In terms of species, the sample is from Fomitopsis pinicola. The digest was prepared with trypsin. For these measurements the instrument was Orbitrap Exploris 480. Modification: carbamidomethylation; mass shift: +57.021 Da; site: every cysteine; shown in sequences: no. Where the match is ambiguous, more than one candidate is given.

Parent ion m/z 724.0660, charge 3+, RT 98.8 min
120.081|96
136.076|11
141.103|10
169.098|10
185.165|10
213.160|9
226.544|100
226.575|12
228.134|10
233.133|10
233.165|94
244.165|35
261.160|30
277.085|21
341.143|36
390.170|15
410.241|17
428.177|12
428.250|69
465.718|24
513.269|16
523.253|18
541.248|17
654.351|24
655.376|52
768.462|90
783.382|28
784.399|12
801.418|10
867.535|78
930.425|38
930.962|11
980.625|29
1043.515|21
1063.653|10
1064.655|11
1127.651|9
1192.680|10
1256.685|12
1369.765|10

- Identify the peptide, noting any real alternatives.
  FLPAGDSLLEM(ox)IVINLPSPK
Certainty: 99%
Other candidates: nothing close

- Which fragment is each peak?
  {"y2": 244.165, "y4": 428.250, "y6": 655.376, "y7": 768.462, "y8": 867.535, "y9": 980.625, "y10": 1127.651, "y11": 1256.685, "y12": 1369.765, "b2": 261.160, "b8": 801.418, "y4-H2O": 410.241, "y10-CH4SO": 1063.653, "a2": 233.165, "internal PA-CO": 141.103, "internal PA": 169.098, "internal IV-CO": 185.165, "internal IV": 213.160, "internal IN": 228.134, "internal EM(ox)": 277.085, "internal PAGD": 341.143, "internal LEM(ox)": 390.170, "internal PAGDS": 428.177, "F immonium": 120.081, "y10-CH4SO iso1": 1064.655}

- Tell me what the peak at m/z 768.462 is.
  The ion at m/z 768.462 is y7, corresponding to the last 7 residues (INLPSPK), charge 1+.